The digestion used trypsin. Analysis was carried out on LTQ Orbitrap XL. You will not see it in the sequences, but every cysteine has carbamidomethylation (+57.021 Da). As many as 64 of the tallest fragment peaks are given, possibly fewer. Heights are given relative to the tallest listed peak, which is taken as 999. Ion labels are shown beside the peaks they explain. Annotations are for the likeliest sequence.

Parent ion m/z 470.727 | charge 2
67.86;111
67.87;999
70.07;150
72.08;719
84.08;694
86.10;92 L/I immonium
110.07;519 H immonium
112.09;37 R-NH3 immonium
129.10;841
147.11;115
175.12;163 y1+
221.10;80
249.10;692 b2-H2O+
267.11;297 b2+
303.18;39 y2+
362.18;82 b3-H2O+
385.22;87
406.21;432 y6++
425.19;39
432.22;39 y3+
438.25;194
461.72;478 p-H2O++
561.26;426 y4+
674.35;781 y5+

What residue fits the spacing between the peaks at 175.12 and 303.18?
Delta = 128.06; match: glutamine (Q) (residue mass 128.06).

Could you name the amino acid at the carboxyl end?
R = arginine.

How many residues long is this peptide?
7 residues long.

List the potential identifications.
EHLEEQR [0.99]

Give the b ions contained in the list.
b2.